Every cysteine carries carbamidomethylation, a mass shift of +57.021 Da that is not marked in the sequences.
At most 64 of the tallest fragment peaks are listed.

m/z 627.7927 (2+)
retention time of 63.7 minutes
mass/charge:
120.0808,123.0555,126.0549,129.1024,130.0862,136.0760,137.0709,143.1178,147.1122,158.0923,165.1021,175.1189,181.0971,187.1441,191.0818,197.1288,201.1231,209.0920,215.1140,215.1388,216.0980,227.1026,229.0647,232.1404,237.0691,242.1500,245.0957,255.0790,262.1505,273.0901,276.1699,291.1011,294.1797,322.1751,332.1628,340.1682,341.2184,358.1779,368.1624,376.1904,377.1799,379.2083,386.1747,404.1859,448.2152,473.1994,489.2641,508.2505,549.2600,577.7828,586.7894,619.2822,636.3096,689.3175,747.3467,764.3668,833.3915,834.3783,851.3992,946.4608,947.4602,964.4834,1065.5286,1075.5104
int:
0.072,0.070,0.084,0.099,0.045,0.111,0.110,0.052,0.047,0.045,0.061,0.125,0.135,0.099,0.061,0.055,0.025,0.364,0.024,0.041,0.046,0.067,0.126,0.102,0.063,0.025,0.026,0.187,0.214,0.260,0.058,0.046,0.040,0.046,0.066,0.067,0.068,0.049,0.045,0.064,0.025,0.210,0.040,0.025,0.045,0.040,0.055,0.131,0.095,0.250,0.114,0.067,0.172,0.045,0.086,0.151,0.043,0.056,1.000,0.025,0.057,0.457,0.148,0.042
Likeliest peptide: (ac)-M(ox)TISQQEFGR
How sure: high, 90%
Modified residues: acetylation on the N-terminus and oxidation on M1; Elemental formula: C52H83N15O19S; Mass error: -0.2 ppm; Intensity explained: 53%; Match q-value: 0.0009; Protein: 26S proteasome non-ATPase regulatory subunit 4 (PSMD4, P55036); Location: 263-272; Precursor neutral mass: 1253.571 Da
Fragment annotation:
120.08 → Imm-F
158.09 → y1-NH3
175.12 → y1
187.14 → internal-TI-CO
197.13 → internal-TI-H2O
201.12 → internal-IS
215.11 → y2-NH3
215.14 → internal-TI
216.10 → internal-SQ
227.10 → b2-CH4SO
232.14 → y2
273.09 → b2-H2O
291.10 → b2
376.19 → a3
379.21 → y3
386.17 → b3-H2O
404.19 → b3
473.20 → internal-SQQE
508.25 → y4
636.31 → y5
764.37 → y6
833.39 → y7-H2O
834.38 → y7-NH3
851.40 → y7
947.46 → y8-NH3
964.48 → y8
1065.53 → y9

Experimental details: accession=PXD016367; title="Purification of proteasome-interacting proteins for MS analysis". Species of origin: Homo sapiens. Sample conditions: strain: HCT116; material: cells; genotype: PSMD6-EGFP-3xFLAG knock-in (homozygous); treatment: formaldehyde cross-linking 0.2%; extract: anti-FLAG pull-down, FLAG peptide elution. The digesting enzyme was trypsin. The measurements used Q Exactive as the mass spectrometer and HCD for fragmentation.